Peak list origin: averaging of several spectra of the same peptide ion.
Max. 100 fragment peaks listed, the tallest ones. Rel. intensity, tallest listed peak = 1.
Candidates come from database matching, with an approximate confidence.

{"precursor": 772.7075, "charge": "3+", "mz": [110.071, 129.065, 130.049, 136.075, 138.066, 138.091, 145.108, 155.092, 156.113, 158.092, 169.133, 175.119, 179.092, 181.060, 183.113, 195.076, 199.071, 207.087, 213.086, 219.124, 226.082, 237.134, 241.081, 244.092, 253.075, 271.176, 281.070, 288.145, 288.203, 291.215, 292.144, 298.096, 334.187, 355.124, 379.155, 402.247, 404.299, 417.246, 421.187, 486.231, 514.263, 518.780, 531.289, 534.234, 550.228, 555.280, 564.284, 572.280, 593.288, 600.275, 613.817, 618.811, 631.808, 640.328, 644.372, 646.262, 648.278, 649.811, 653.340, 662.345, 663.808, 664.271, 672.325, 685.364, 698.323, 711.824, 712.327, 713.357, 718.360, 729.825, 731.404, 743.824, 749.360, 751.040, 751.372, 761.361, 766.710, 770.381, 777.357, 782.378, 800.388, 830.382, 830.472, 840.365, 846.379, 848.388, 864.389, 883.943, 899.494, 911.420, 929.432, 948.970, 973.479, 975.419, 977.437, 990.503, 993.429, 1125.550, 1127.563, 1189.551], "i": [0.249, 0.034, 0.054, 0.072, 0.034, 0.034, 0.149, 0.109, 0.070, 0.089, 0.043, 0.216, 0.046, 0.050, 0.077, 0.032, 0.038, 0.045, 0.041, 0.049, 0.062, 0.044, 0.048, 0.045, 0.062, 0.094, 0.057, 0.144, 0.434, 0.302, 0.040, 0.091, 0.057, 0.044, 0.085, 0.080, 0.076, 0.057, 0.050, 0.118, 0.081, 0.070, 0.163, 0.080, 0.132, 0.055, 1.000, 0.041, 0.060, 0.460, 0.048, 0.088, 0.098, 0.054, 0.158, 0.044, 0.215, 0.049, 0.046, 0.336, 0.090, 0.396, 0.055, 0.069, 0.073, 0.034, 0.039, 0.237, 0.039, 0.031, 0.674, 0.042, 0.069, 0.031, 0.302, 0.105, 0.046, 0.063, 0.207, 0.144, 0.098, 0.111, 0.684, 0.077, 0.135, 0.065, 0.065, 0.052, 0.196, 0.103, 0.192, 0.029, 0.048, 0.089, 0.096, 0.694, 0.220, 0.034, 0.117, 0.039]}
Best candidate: (itraq4)-M(ox)EENLSEPVHC(cam)VSLNEIR
Certainty: 99%
Elemental formula: C93[13C]3H158N27[15N]O34S2
Calculated monoisotopic mass: 2315.1008 Da
Cleavages seen: 17 of 17
Residues the ladder does not order: none
Assignments: {"175.119": "y1", "288.203": "y2", "417.246": "y3", "531.289": "y4", "644.372": "y5", "731.404": "y6", "830.472": "y7", "990.503": "y8", "1127.563": "y9", "564.284": "y9^2", "613.817": "y10^2", "662.345": "y11^2", "770.381": "y13^2", "883.943": "y15^2", "292.144": "b1", "421.187": "b2", "550.228": "b3", "664.271": "b4", "777.357": "b5", "864.389": "b6", "993.429": "b7", "1189.551": "b9", "663.808": "b10^2", "743.824": "b11^2", "158.092": "y1-NH3", "271.176": "y2-NH3", "514.263": "y4-NH3", "973.479": "y8-NH3", "555.280": "y9-H2O^2", "653.340": "y11-H2O^2", "486.231": "b3-CH4SO", "600.275": "b4-CH4SO", "646.262": "b4-H2O", "713.357": "b5-CH4SO", "800.388": "b6-CH4SO", "846.379": "b6-H2O", "929.432": "b7-CH4SO", "975.419": "b7-H2O", "1125.550": "b9-CH4SO", "749.360": "a5", "751.372": "parent-CH4SO^3", "766.710": "parent-H2O^3", "226.082": "int(EN-H2O)", "237.134": "int(VH)", "244.092": "int(EN)", "298.096": "int(HC(cam))", "334.187": "int(PVH)", "593.288": "int(PVHC(cam)V)", "110.071": "imm(H)", "145.108": "intact tag"}

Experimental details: The sample comes from Plasmodium falciparum. Fragmentation mode: HCD.